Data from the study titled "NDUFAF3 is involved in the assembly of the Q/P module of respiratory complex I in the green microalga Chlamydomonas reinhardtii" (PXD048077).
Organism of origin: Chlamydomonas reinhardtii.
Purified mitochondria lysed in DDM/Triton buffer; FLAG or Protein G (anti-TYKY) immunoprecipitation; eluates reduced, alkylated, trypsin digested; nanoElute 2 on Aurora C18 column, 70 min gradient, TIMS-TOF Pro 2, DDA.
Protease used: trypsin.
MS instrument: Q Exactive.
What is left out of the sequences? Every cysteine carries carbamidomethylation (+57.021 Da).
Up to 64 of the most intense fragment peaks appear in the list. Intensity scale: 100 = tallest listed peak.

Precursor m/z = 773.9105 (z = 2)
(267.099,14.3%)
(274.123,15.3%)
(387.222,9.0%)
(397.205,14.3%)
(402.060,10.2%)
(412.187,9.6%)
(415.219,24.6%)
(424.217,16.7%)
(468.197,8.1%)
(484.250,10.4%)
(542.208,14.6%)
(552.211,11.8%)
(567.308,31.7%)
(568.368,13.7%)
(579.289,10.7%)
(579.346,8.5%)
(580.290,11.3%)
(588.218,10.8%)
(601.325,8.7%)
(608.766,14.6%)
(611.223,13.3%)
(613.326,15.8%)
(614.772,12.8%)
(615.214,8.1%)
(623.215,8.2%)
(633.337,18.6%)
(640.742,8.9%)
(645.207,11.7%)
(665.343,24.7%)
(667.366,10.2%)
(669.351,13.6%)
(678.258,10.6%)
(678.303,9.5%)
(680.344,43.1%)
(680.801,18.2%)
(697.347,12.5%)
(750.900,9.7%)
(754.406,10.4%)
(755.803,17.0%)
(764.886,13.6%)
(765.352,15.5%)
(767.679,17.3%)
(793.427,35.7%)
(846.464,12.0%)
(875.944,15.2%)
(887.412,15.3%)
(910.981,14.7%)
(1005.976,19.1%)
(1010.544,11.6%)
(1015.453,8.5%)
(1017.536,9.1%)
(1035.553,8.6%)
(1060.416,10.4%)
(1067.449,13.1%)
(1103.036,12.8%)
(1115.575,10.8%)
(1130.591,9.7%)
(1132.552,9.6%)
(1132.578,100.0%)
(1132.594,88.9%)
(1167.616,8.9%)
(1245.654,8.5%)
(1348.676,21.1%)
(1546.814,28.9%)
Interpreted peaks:
579.289 → y4
680.344 → y5 +T
793.427 → y6 +L
1035.553 → y8 +LE
1132.594 → y9 +P
1348.676 → y11 +SE
415.219 → b4
754.406 → b7 +PLE
1017.536 → y8-H2O
1115.575 → y9-NH3
397.205 → b4-H2O
387.222 → a4
1546.814 → parent
Best match: VVSEPLELTQEFR - almost certain
Formula: C69H111N17O23 | Precursor error: +1.7 ppm | Intensity explained: 30% | Backbone bonds with an ion: 6 of 12 | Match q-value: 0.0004 | Precursor neutral mass: 1545.806 Da | Stretches of unproven order: S3-E4, L6-E7, Q10-R13